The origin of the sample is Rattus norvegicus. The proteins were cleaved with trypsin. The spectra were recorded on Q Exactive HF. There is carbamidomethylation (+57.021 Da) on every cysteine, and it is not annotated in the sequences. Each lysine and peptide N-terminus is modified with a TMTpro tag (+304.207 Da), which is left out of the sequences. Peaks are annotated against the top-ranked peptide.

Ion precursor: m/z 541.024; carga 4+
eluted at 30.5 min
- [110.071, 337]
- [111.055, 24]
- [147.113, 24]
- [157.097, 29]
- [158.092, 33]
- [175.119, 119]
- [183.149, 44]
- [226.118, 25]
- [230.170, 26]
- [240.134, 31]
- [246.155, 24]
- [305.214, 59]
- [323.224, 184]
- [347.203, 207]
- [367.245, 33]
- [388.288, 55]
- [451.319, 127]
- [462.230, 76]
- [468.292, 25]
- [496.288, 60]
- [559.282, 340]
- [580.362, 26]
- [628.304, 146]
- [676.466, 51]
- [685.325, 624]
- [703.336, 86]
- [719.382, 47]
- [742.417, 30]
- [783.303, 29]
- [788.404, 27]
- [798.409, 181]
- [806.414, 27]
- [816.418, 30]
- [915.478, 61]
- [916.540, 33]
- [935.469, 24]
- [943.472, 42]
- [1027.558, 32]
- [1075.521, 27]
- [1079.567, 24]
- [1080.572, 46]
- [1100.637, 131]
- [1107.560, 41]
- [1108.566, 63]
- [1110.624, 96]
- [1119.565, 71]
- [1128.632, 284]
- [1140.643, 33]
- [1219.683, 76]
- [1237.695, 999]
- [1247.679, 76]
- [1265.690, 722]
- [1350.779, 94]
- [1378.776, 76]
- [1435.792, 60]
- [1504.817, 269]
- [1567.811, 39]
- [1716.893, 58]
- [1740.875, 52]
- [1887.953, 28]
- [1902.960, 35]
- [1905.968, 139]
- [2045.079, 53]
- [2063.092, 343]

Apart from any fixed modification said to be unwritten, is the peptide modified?
Yes, this peptide has phosphorylation on S12.

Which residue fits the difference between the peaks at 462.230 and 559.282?
Subtraction gives 97.052, which matches the residue mass of proline (P) (97.053).

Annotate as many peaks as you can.
* 1237.695 = a9
* 1265.690 = b9
* 685.325 = y7-H3PO4
* 559.282 = y5
* 110.071 = imm(H)
* 1128.632 = b8
* 1504.817 = b12-H3PO4
* 347.203 = y3
* 798.409 = y8-H3PO4
* 628.304 = y6-H3PO4
* 1100.637 = a8
* 175.119 = y1
* 1110.624 = b8-H2O
* 1350.779 = a10
* 1247.679 = b9-H2O
* 1378.776 = b10
* 462.230 = y4
* 1435.792 = b11
* 496.288 = internal LREP
* 305.214 = intact tag
* 1716.893 = b14-H3PO4
* 158.092 = y1-NH3
* 783.303 = y7
* 935.469 = y9-H3PO4
* 246.155 = y2

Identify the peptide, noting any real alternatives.
1) PLREPGSSHLGS(ph)PDTAR (confidence 0.99)